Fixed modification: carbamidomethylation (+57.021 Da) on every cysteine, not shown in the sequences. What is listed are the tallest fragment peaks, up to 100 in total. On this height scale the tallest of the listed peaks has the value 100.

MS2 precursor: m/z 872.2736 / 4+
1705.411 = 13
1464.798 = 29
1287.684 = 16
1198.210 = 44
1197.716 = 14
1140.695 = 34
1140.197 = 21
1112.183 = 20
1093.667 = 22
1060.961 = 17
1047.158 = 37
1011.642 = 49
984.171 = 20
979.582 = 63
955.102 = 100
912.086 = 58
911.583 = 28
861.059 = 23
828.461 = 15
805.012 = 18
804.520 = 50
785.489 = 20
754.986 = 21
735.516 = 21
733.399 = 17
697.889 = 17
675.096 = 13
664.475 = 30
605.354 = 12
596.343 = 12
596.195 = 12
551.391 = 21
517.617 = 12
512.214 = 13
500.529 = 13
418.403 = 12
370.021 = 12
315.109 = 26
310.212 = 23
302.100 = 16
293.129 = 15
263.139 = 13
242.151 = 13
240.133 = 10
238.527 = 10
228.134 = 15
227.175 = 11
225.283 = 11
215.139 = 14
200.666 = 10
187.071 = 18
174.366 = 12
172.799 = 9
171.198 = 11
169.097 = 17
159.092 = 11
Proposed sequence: KPLVIIAEDIDGEALSTLVVNRLKIGLQVAAVK (90%)
Formula: C158H277N41O46 | Precursor error: +1.6 ppm | Species: Drosophila melanogaster | Observed mass: 3485.065 Da
Peak identities:
785.49: y8
754.99: y14 2+
804.52: y15 2+
861.06: y16 2+
911.58: y17 2+
955.10: y18 2+
1011.64: y19 2+
1047.16: y20 2+
1140.20: y22 2+
1197.72: y23 2+
551.39: b5
664.48: b6
735.52: b7
979.58: b9
1464.80: b14
187.07: internal GE
215.14: internal TL
227.18: internal II
228.13: internal QV
242.15: internal LQ
302.10: internal DGE
310.21: internal PLV
912.09: y17 2+ 13C
1140.70: y22 2+ 13C

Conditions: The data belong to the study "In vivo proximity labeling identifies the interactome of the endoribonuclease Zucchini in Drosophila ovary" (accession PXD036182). The sample originates from Drosophila melanogaster. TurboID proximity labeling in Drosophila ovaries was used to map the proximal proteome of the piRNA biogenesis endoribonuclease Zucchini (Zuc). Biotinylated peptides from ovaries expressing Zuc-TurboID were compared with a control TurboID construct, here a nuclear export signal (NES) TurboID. Proteins were subjected to digestion with trypsin. Tandem mass spectra were obtained on Orbitrap Eclipse by means of HCD fragmentation.